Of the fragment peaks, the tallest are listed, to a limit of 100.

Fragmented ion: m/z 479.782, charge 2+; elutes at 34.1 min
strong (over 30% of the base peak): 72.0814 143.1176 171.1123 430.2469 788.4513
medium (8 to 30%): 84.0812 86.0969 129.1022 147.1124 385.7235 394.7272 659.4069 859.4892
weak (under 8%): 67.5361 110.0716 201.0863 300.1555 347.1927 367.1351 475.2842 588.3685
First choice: VAEALKAEK
Match probability: 99%
Modified residues: none; Molecular formula: C42H75N11O14; Share of listed intensity explained: 96%; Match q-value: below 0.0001; Species: Pseudomonas putida; Observed mass: 957.549 Da
Interpreted peaks: 147.1124 = y1, 347.1927 = y3, 475.2842 = y4, 588.3685 = y5, 659.4069 = y6, 788.4513 = y7, 394.7272 = y7++, 859.4892 = y8, 430.2469 = y8++, 171.1123 = b2, 300.1555 = b3, 129.1022 = y1-H2O, 385.7235 = y7-H2O++, 143.1176 = a2, 201.0863 = int AE, 72.0814 = V immonium, 84.0812 = K-NH3 immonium, 86.0969 = L/I immonium

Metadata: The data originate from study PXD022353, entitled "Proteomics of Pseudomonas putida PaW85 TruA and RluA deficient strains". Derived from Pseudomonas putida KT2440. Experimental condition: strain: PaW85 (KT2440 isogenic); material: whole cells; genotype: truA deletion; medium: M9 glucose + casamino acids; time: mid-log phase. The digestion used trypsin. Spectra were acquired on LTQ Orbitrap XL.